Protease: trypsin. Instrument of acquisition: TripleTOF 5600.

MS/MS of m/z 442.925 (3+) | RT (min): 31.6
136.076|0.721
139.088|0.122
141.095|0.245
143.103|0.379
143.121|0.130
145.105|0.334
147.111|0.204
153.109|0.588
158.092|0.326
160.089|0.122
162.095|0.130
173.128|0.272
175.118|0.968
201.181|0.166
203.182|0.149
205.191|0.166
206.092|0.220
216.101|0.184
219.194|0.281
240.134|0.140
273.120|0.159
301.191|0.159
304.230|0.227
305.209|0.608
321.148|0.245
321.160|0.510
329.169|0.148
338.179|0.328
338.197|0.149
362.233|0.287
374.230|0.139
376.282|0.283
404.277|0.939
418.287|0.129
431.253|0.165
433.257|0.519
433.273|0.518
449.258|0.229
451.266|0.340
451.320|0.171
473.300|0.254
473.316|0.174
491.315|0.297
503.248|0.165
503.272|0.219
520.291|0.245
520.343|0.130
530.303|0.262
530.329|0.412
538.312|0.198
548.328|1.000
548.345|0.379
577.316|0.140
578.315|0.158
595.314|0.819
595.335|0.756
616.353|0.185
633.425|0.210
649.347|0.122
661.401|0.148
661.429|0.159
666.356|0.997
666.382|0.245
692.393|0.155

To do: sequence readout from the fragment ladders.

Given a precursor m/z of 442.925 and a charge of 3+, the neutral mass equals 1325.753 Da.

The y ladder begins at 19.018 (water plus a proton) and is read from the C-terminus:
y1 175.118: +156.100 = R
y2 338.179: +163.061 = Y
y3 451.266: +113.087 = L/I
y5 595.314: +144.048 = a gap that could be G + S
y6 666.356: +71.042 = A
MH+ exceeds the last y ion by 660.40, corresponding to a gap of unknown composition

Starting from a proton (1.007), the b series reads from the N-terminus:
b1 404.277: +403.270 = V with the terminal +304.21
b2 491.315: +87.038 = S
b3 548.328: +57.013 = G
b4 661.429: +113.101 = L/I

From these steps alone: [iTRAQ8plex]-VSGLA<gap 144.048>LYR. L stands for leucine or isoleucine, which have the same mass.

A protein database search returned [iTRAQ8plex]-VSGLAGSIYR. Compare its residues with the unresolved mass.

144.048 = GS (calculated 144.053)
Whole peptide: calculated 1325.761 Da, measured 1325.753.

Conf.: 99%
Fragment annotation:
175.12,y1
338.18,y2
451.27,y3
595.31,y5
666.36,y6
404.28,b1
491.32,b2
548.33,b3
661.43,b4
158.09,y1-NH3
321.16,y2-NH3
433.26,y3-H2O
520.29,y4-H2O
577.32,y5-H2O
473.30,b2-H2O
530.33,b3-H2O
376.28,a1
520.34,a3
633.43,a4
136.08,immonium Y
305.21,cleaved tag